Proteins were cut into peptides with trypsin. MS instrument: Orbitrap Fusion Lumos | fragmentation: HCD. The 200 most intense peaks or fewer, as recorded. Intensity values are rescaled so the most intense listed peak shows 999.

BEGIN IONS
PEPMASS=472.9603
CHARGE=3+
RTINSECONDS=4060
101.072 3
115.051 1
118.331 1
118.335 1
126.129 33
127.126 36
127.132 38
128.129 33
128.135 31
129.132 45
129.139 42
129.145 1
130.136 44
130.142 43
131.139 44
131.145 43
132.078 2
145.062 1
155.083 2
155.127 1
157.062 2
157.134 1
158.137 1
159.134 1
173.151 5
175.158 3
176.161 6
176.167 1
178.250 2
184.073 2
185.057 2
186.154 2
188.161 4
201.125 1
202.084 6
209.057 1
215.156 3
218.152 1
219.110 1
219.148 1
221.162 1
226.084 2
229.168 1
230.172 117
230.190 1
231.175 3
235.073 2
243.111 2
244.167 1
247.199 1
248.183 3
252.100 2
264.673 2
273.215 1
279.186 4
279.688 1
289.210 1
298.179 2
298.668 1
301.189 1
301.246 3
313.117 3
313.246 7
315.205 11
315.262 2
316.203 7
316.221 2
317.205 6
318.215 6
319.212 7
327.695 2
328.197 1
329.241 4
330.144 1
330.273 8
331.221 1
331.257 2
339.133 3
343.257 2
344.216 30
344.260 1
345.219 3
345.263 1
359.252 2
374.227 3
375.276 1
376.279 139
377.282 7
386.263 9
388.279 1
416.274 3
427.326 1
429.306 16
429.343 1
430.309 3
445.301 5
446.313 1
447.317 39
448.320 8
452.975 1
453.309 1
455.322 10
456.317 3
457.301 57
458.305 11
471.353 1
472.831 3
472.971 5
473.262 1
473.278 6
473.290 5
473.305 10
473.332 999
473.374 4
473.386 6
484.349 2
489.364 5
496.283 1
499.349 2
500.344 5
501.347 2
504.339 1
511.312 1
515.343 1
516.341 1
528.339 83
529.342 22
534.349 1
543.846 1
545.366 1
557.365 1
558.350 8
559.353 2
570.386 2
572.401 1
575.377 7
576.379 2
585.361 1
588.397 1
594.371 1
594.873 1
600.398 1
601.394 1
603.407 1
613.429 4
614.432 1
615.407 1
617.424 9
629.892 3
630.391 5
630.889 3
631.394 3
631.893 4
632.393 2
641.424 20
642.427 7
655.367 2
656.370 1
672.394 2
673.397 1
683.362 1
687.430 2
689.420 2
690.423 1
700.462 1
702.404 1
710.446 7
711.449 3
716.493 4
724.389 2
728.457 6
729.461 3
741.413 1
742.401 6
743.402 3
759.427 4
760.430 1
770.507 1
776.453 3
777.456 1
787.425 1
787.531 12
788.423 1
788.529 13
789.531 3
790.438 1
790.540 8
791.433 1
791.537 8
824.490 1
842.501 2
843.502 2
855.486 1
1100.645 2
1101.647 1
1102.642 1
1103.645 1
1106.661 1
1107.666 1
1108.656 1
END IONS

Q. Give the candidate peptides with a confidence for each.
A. [TMT6plex]-NIAISNQAK[TMT6plex]
Confidence: 99%
Other candidates: -

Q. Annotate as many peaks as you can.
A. immonium Q = 101.072, reporter ion = 126.129, reporter ion = 127.126, reporter ion = 127.132, reporter ion = 128.129, reporter ion = 128.135, reporter ion = 129.132, reporter ion = 129.139, reporter ion = 129.145, reporter ion = 130.136, reporter ion = 130.142, reporter ion = 131.139, reporter ion = 131.145, int. SN-H2O = 184.073, int. IS = 201.125, int. SN = 202.084, intact tag = 230.172, intact tag isotope = 231.175, int. NQ = 243.111, a1 = 316.221, int. SNQ = 330.144, b1 = 344.216, b1 isotope = 345.219, y1-NH3 = 359.252, y1 = 376.279, y1 isotope = 377.282, a2 = 429.306, a2 isotope = 430.309, y2 = 447.317, y2 isotope = 448.320, b2 = 457.301, b2 isotope = 458.305, a3 = 500.344, a3 isotope = 501.347, b3-NH3 = 511.312, b3 = 528.339, b3 isotope = 529.342, y3-H2O = 557.365, y3-NH3 = 558.350, y3-NH3 isotope = 559.353, y3 = 575.377, y3 isotope = 576.379, a4 = 613.429, a4 isotope = 614.432, b4 = 641.424, b4 isotope = 642.427, y4-NH3 = 672.394, y4-NH3 isotope = 673.397, y4 = 689.420, y4 isotope = 690.423, a5 = 700.462, b5-H2O = 710.446, b5-H2O isotope = 711.449, b5 = 728.457, b5 isotope = 729.461, y5-NH3 = 759.427, y5-NH3 isotope = 760.430, y5 = 776.453, y5 isotope = 777.456, b6-H2O = 824.490, b6 = 842.501, b6 isotope = 843.502